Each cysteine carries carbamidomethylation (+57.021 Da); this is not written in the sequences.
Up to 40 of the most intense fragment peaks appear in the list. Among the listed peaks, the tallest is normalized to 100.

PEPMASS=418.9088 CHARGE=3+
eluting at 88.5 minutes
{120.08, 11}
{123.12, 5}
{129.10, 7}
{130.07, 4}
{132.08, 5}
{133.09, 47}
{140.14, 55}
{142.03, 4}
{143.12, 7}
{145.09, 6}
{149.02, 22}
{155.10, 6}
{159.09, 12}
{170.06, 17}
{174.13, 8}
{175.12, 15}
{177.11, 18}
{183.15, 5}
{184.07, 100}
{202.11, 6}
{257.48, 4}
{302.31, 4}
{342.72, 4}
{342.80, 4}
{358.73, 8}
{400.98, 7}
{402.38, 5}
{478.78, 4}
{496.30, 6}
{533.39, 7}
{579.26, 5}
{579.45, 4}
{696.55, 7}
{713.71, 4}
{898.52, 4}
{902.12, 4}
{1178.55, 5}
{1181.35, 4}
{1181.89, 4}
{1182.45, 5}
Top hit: WGLAAFLHAIR [0.90]
Modified residues: none
Elemental formula: C61H91N17O12
Error: +1.0 ppm
Bonds covered: 3 of 10
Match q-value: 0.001
From protein: Predicted transcriptional regulator (A0A0F7SVQ9)
Location: 680-690
Precursor neutral mass: 1253.705 Da
Residues whose order the peaks leave open: W1-L3, A4-L7, H8-I10
Fragment assignments:
  120.08 imm. F
  159.09 imm. W
  175.12 y1
  496.30 y4
  898.52 y8

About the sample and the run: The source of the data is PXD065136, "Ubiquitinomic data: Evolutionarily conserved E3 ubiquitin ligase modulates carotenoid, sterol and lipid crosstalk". The sample was obtained from Phaffia rhodozyma. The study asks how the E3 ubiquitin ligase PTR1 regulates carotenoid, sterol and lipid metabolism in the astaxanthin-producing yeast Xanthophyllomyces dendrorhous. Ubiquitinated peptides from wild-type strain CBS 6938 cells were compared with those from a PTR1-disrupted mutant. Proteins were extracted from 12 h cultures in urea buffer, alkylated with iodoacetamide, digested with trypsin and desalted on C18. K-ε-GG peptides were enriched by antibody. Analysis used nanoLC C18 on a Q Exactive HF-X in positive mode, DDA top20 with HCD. The peptides come from proteins digested with trypsin. Mass spectrometer Q Exactive HF-X, fragmentation HCD.